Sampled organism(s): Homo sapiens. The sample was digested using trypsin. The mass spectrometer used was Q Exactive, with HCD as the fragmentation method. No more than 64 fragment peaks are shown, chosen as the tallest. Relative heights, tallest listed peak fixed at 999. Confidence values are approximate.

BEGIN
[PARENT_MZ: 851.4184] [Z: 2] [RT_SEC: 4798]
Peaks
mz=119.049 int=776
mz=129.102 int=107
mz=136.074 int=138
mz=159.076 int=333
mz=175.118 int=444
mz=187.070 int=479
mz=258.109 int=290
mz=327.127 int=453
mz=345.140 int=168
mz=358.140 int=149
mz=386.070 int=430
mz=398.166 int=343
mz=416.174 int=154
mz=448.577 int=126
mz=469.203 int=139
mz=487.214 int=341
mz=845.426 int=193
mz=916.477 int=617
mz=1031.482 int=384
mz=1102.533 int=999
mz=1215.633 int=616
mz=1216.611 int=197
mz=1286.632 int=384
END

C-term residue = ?
R (arginine).

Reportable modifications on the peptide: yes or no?
Nope.

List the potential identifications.
#1 DAASAALADAAEELLDR 99%

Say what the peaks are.
a2+ at 159.076, y1+ at 175.118, b2+ at 187.070, b3+ at 258.109, b4-H2O+ at 327.127, b4+ at 345.140, b5-H2O+ at 398.166, b5+ at 416.174, b6-H2O+ at 469.203, b6+ at 487.214, y7+ at 845.426, y8+ at 916.477, y9+ at 1031.482, y10+ at 1102.533, y11+ at 1215.633

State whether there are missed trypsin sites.
There are none.